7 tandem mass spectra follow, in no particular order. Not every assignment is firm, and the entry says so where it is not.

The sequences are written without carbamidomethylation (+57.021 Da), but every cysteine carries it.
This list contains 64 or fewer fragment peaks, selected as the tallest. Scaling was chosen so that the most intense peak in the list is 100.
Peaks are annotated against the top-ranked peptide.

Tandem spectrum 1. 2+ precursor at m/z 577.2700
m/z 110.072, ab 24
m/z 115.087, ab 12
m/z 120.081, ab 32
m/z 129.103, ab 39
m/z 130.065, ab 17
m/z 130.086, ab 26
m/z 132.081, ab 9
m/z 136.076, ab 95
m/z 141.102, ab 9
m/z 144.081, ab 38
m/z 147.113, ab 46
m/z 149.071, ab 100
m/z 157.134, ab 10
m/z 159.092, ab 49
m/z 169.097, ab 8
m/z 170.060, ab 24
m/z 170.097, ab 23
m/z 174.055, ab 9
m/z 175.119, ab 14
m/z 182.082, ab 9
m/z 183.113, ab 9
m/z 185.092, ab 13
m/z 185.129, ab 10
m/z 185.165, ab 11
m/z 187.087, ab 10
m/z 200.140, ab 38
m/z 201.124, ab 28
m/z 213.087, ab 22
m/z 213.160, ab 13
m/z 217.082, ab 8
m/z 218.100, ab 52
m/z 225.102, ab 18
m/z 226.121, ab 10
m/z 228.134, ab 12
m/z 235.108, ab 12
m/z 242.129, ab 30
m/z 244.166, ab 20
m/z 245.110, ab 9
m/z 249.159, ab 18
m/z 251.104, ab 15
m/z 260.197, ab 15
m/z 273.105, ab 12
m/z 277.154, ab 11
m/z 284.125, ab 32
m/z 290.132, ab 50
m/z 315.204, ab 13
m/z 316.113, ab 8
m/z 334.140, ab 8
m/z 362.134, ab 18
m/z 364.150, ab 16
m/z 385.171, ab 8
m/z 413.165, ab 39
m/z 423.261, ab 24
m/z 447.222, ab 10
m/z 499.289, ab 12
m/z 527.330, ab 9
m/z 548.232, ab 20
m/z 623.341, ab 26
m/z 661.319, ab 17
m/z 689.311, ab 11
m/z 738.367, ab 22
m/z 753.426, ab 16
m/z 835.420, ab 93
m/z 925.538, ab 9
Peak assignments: y1 +K = 147.11; y2 +L = 260.20; y3 +Y = 423.26; y5 +AE = 623.34; y6 +D = 738.37; y7 +P = 835.42; y1-H2O = 129.10; y1-NH3 = 130.09; a2 = 290.13; internal PDA = 284.13; internal DAE = 316.11; internal AEY = 364.15; internal PDAE = 413.17; internal PDAEYL = 689.31; imm Y = 136.08; imm W = 159.09
Suggested sequence: WMPDAEYLK as its M+1 isotope
Conf.: 0.90
Runners-up: none close
Bonds covered: 6 of 8

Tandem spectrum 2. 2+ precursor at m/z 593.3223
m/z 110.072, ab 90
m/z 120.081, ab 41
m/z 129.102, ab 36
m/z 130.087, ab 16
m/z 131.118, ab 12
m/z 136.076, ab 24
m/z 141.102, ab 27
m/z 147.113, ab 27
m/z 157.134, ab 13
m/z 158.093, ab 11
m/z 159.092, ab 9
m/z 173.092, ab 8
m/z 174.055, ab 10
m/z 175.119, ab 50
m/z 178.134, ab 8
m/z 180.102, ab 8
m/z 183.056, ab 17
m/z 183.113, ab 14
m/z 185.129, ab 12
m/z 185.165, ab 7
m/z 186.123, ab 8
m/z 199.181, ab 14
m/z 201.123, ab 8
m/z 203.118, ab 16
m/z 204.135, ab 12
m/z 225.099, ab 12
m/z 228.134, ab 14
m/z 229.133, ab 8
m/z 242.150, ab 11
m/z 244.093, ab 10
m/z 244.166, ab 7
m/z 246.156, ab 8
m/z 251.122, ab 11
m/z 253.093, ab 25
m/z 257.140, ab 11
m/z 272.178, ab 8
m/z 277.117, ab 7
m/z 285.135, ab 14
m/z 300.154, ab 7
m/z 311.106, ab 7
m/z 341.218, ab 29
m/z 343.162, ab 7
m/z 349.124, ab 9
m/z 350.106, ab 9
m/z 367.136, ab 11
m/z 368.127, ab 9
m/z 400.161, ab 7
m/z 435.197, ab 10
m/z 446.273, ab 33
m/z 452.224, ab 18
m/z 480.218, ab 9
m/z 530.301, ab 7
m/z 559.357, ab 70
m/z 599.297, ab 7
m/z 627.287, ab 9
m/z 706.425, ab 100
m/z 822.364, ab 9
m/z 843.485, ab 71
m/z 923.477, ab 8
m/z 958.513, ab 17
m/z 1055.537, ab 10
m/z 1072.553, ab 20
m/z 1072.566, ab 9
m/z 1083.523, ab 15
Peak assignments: y1 +R = 175.12; y2 +A = 246.16; y4 +SL = 446.27; y5 +L = 559.36; y6 +F = 706.43; y7 +H = 843.49; y8 +D = 958.51; y9 +N = 1072.55; b2 +IN = 228.13; b3 +D = 343.16; b4 +H = 480.22; b5 +F = 627.29; y1-NH3 = 158.09; y2-NH3 = 229.13; y9-NH3 = 1055.54; a4 = 452.22; a5 = 599.30; internal LA-CO = 157.13; internal LS-H2O = 183.11; internal LA = 185.13; internal LS = 201.12; internal DH-CO = 225.10; internal DH = 253.09; internal HF-CO = 257.14; internal HF = 285.14; internal NDH = 367.14; internal DHF = 400.16; imm H = 110.07; imm F = 120.08
Suggested sequence: INDHFLSLAR
Conf.: 0.99
Runners-up: none close
Bonds covered: 8 of 9

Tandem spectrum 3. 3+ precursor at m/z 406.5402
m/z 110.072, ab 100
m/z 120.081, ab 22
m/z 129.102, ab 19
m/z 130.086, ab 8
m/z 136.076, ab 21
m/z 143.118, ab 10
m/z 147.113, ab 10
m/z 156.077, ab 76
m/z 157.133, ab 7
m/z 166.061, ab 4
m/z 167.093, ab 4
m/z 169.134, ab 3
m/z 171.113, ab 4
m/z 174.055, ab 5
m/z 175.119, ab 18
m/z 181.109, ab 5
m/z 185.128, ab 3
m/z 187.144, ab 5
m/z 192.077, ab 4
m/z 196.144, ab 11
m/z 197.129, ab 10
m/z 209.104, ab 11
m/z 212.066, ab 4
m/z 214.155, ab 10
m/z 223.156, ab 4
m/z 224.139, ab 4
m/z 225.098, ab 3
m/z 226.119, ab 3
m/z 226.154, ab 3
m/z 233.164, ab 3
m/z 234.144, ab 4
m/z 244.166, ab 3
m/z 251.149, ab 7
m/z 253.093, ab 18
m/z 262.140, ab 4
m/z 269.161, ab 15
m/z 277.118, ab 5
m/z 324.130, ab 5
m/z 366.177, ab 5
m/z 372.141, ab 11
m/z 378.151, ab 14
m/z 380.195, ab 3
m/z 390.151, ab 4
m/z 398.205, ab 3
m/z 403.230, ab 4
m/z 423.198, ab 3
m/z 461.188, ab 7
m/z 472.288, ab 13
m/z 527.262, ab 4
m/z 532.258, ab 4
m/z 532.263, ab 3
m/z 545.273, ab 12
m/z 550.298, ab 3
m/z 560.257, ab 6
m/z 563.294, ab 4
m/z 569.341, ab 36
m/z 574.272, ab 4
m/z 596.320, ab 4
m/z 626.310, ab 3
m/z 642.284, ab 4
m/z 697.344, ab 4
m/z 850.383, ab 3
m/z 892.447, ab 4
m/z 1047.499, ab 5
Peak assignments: y1 +H = 156.08; y2 +I = 269.16; y3 +E = 398.21; y4 +F = 545.27; y8 = 1047.50; b2 +VA = 171.11; b4 +HD = 423.20; b5 +H = 560.26; y2-H2O = 251.15; y3-H2O = 380.20; y4-H2O = 527.26; a2 = 143.12; a5 = 532.26; internal AH-CO = 181.11; internal AH = 209.10; internal HD-CO = 225.10; internal HD = 253.09; internal FE = 277.12; internal AHD = 324.13; internal DHI = 366.18; internal HDH = 390.15; internal AHDH = 461.19; imm H = 110.07; imm F = 120.08
Suggested sequence: VAHDHIFEIH
Conf.: 0.99
Runners-up: none close
Bonds covered: 7 of 9

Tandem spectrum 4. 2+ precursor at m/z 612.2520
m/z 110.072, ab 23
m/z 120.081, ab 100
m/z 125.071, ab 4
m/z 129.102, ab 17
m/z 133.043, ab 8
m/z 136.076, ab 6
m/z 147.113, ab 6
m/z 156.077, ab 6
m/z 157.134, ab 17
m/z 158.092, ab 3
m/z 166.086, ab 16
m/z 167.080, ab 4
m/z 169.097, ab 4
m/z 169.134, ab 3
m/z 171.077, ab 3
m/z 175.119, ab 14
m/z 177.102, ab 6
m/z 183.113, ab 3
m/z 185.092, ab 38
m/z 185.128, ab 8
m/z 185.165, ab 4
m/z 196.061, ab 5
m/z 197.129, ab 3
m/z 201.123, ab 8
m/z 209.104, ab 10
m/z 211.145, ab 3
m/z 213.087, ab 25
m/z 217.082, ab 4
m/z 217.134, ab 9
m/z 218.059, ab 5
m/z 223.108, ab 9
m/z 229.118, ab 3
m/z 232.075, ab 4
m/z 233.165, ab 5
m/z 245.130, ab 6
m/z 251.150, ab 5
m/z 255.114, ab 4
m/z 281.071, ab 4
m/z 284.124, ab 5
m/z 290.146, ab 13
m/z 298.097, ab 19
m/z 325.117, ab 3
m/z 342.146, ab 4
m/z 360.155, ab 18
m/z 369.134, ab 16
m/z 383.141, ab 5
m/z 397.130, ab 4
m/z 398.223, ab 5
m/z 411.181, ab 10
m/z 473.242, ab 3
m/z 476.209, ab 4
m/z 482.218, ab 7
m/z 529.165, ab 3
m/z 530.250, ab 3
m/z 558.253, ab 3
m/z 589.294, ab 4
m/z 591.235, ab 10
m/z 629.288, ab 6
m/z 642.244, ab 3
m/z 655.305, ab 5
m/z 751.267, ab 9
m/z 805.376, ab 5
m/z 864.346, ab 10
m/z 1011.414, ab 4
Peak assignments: y1 +F = 166.09; y2 +G = 223.11; y3 +C = 383.14; y5 +HA = 591.24; y6 +C = 751.27; y7 +L = 864.35; y8 +F = 1011.41; b2 +DP = 213.09; b3 +F = 360.16; b4 +L = 473.24; b3-H2O = 342.15; a2 = 185.09; internal HA = 209.10; internal PF-CO = 217.13; internal CG = 218.06; internal AC = 232.08; internal PF = 245.13; internal CH = 298.10; internal CHA = 369.13; internal LCH = 411.18; internal LCHA = 482.22; internal CHAC = 529.17; internal FLCH = 558.25; internal PFLCH = 655.31; imm H = 110.07; imm F = 120.08; imm C(cam) = 133.04
Suggested sequence: DPFLCHACGF
Conf.: 0.99
Runners-up: none close
Bonds covered: 7 of 9

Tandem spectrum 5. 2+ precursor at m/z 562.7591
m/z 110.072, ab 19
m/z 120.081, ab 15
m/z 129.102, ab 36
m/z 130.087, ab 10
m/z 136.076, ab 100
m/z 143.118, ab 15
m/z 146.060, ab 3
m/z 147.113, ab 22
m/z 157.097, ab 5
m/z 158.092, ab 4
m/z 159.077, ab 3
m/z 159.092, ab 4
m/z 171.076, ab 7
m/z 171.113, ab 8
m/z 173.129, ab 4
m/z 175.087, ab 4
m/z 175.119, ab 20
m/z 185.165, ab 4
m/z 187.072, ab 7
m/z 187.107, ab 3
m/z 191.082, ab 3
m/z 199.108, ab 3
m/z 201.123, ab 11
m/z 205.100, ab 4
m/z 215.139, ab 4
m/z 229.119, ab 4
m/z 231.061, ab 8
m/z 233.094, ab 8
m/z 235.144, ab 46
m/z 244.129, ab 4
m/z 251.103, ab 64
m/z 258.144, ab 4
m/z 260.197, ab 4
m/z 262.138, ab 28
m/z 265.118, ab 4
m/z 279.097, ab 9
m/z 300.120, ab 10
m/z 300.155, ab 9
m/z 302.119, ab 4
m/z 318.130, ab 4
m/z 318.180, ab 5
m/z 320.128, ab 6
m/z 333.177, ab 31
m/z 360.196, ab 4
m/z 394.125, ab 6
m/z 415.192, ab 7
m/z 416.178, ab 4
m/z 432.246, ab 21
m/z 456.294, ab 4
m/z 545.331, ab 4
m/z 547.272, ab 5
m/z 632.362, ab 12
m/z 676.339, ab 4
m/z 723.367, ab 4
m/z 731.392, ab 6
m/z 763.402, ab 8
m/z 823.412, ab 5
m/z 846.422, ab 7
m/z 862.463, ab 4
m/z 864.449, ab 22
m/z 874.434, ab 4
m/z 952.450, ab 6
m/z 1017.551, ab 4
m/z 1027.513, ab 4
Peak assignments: y1 +K = 147.11; y2 +N(deam) = 262.14; y3 +A = 333.18; y4 +V = 432.25; y5 +D = 547.27; y7 +AL = 731.39; y8 +D = 846.42; b2 +DY = 279.10; b3 +D = 394.13; y1-H2O = 129.10; y1-NH3 = 130.09; y2-H2O = 244.13; a2 = 251.10; internal VA-CO = 143.12; internal DA-CO = 159.08; internal VA = 171.11; internal DA = 187.07; internal LD-CO = 201.12; internal LD = 229.12; internal DAL = 300.16; imm Y = 136.08
Suggested sequence: DYDALDVAN(deam)K
Conf.: 0.99
Runners-up: none close
Bonds covered: 7 of 9

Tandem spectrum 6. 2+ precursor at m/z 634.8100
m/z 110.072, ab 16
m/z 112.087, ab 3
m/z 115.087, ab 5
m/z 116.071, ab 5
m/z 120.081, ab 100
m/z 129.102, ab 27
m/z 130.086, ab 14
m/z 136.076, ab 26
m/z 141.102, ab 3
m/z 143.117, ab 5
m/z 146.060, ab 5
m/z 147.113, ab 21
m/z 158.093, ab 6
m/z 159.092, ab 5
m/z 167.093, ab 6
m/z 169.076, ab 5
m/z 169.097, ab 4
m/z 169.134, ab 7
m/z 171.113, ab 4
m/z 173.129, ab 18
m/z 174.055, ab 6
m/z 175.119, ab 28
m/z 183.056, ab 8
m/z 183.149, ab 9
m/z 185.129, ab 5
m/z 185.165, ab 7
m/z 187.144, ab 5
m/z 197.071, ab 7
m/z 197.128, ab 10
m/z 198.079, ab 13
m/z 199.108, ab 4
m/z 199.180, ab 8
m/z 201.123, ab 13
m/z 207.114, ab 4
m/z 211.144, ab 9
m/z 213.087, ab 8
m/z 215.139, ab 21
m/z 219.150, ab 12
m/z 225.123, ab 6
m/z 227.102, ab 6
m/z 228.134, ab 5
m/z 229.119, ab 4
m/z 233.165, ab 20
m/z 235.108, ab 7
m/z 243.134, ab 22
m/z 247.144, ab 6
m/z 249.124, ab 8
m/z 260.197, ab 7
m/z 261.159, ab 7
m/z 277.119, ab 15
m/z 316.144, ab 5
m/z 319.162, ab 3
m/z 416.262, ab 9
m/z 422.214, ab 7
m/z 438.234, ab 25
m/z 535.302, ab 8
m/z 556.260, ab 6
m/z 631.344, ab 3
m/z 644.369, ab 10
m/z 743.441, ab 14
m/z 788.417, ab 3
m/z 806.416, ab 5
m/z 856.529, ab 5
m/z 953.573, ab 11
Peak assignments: y1 +R = 175.12; y3 +QL = 416.26; y6 +NFE = 806.42; b2 +SL = 201.12; y1-NH3 = 158.09; y6-H2O = 788.42; a2 = 173.13; imm R-NH3 = 112.09; imm F = 120.08
Suggested sequence: SLFDNFEQLR
Conf.: 0.30
Runners-up: none close

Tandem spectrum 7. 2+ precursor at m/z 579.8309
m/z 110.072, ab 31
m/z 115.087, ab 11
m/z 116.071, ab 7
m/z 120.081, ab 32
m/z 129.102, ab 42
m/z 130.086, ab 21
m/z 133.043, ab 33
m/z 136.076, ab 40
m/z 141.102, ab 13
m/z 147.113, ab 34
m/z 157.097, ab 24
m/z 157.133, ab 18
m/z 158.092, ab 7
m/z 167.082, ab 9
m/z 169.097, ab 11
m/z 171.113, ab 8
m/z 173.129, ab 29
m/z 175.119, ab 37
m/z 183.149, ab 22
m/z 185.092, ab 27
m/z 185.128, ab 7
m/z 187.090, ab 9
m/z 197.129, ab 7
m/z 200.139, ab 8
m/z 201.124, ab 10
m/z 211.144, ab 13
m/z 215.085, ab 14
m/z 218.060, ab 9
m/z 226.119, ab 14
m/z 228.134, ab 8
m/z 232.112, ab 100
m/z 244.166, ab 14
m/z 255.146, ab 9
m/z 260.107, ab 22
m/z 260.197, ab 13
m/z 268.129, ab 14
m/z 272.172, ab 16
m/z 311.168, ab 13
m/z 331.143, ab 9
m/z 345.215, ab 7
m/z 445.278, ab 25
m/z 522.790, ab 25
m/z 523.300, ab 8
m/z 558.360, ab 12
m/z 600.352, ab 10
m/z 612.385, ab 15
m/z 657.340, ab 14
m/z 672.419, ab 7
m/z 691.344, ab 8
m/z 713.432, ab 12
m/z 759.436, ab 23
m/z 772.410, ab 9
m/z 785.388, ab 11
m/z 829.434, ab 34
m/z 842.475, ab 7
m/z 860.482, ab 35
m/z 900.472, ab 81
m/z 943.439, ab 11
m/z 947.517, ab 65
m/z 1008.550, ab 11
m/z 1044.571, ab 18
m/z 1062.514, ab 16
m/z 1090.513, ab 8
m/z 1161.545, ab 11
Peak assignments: y1 +K = 147.11; y2 +L = 260.20; y4 +GQ = 445.28; y5 +L = 558.36; y7 +SN = 759.44; y8 +T = 860.48; y9 +S = 947.52; y10 +P = 1044.57; y10^2 = 522.79; b2 +IP = 211.14; y1-H2O = 129.10; y1-NH3 = 130.09; y8-H2O = 842.48; a2 = 183.15
Suggested sequence: IPSTSNLGQLK as its M+1 isotope
Conf.: 0.99
Runners-up: none close
Bonds covered: 8 of 10

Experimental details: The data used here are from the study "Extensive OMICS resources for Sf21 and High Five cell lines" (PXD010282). Species in the dataset: Spodoptera frugiperda and Trichoplusia ni. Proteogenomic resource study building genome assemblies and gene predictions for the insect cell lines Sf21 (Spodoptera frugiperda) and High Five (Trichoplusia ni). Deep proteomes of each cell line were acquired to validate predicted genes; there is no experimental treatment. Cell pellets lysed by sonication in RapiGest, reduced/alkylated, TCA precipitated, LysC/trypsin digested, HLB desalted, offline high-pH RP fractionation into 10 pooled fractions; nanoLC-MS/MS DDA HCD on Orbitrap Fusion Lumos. The protease used was trypsin. These are deconvoluted peaks, so an ion of higher charge, the precursor included, can appear at its 1+ m/z.